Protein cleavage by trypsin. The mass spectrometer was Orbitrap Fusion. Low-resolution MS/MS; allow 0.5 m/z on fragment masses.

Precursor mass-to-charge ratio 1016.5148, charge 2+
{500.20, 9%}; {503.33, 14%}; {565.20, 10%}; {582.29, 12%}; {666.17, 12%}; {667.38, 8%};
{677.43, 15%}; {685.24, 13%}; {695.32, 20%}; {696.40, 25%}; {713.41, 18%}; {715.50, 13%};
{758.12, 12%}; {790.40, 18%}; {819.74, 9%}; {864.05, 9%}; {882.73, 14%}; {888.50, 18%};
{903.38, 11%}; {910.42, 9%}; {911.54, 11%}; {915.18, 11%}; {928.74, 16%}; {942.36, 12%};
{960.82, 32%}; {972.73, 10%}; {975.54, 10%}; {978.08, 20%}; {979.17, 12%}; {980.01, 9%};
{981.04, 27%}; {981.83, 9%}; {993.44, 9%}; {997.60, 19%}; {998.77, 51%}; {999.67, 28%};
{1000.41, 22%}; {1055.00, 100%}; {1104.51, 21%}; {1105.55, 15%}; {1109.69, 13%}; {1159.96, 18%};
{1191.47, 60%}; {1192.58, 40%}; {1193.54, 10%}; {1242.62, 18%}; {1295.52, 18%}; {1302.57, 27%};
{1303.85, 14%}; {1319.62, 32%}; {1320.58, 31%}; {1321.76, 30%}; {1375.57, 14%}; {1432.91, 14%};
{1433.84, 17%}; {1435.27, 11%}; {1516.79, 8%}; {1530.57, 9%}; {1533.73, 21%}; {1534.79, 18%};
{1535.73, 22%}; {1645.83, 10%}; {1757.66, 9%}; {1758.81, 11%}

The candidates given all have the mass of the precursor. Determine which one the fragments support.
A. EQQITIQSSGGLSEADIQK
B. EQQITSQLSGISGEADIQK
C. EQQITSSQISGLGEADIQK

A, EQQITIQSSGGLSEADIQK.

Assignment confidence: secure
Ions assigned:
  503.33 y4
  790.40 y7
  903.38 y8
  1104.51 y11
  1191.47 y12
  1319.62 y13
  1533.73 y15
  713.41 b6
  1242.62 b12
  1302.57 y13-NH3
  582.29 b5-H2O
  695.32 b6-H2O
  696.40 b6-NH3
  910.42 b8-H2O
  1105.55 y11+i
  1192.58 y12+i
  1320.58 y13+i
  1534.79 y15+i